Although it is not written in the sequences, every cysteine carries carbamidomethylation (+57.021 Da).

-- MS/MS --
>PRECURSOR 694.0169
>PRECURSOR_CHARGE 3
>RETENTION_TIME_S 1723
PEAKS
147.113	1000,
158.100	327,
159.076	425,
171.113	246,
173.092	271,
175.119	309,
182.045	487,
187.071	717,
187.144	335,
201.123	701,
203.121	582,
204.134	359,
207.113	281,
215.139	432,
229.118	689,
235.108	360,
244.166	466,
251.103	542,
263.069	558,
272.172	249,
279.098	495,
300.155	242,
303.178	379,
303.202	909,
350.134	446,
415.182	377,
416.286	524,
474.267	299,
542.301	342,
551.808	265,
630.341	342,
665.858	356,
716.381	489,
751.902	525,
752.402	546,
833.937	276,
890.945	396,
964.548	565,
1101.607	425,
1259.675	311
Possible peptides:
- ADIDYATASAHTQYGVIGVK - 0.99
Modified residues: none
Molecular formula: C92H142N24O31
Precursor mass error: +0.8 ppm
Intensity explained: 72%
Bonds covered: 12 of 19
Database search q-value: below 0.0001
Protein: Small ribosomal subunit protein uS3 (rpsC, B6EPT1)
Protein's organism: Aliivibrio salmonicida
Stretches of unproven order: A1-D2, S9-A10, T12-V16, G18-V19
Interpreted peaks:
147.11	y1
159.08	a2
171.11	IG internal
173.09	AT internal
187.07	b2
201.12	DI-CO internal
207.11	YA-CO internal
229.12	DI internal
235.11	YA internal
251.10	DY-CO internal
279.10	DY internal
300.16	b3
303.20	y3
350.13	DYA internal
415.18	b4
416.29	y4
474.27	y9-NH3++
542.30	y10-H2O++
630.34	y12++
665.86	y13++
716.38	y14++
751.90	y15++
752.40	y15++ 13C
890.95	y17++
964.55	y9
1101.61	y10
1259.68	y12

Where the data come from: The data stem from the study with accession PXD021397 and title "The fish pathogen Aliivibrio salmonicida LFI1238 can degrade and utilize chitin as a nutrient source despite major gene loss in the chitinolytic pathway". Taxonomy: Aliivibrio salmonicida LFI1238. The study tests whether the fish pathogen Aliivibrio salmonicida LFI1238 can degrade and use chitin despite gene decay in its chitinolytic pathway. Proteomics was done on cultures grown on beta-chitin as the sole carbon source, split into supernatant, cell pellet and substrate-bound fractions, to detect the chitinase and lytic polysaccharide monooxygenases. The sample: strain: LFI1238; medium: minimal medium with 1% beta-chitin as sole carbon source; time: mid-exponential phase. The proteins had been digested by trypsin. MS instrument: Q Exactive | fragmentation: HCD.